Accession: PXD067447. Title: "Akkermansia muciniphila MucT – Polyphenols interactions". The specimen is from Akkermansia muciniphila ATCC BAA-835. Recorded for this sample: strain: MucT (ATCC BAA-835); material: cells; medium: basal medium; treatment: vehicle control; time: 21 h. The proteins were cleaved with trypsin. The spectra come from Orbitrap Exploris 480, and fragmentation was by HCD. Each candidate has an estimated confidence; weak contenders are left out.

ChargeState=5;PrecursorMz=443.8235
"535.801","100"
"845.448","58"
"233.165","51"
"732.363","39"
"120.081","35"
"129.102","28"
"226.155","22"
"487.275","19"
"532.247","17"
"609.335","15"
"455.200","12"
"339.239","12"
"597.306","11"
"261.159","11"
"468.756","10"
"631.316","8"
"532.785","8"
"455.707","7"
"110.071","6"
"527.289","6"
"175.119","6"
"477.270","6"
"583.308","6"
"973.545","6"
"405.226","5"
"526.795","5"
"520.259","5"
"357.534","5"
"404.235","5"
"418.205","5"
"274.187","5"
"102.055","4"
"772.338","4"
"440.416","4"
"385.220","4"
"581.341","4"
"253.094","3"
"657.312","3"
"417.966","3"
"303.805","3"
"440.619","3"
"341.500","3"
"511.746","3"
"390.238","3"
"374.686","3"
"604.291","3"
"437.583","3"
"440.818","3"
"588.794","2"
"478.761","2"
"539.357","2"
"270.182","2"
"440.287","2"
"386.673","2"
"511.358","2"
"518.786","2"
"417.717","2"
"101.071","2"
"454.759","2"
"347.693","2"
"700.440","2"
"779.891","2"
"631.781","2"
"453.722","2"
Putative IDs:
  YRRFAIEQEIHDHDMVR (99%)
Modified residues: none
Formula: C96H147N31O28S
From protein: Non-specific serine/threonine protein kinase (Amuc_1769, B2UMN1)
Position in protein: 136-152
Measured neutral mass: 2214.081 Da
Order not fixed by the main ion series: Y1-A5
Assignments: Q immonium at 101.071, E immonium at 102.055, H immonium at 110.071, F immonium at 120.081, y1 at 175.119, y2 at 274.187, y7+++ at 303.805, y8+++ at 341.500, b5++ at 347.693, y6++ at 386.673, b6++ at 404.235, y3 at 405.226, precursor-NH3^5 at 440.416, precursor-NH3^5 isotope at 440.619, precursor-NH3^5 2nd isotope at 440.818, y7++ at 455.200, b7++ at 468.756, y8++ at 511.746, y4 at 520.259, b8++ at 532.785, b9-NH3++ at 588.794, b9++ at 597.306, b14+++ at 604.291, y10-NH3++ at 631.781, y5 at 657.312, y6 at 772.338, b12++ at 779.891
Another precursor seems to contribute: LFPKITVNNER, charge 3, m/z 444.26; its peaks: b2 at 261.159, y3 at 418.205, y4 at 532.247, y5 at 631.316, b6 at 700.440, y6 at 732.363, y7 at 845.448, y8 at 973.545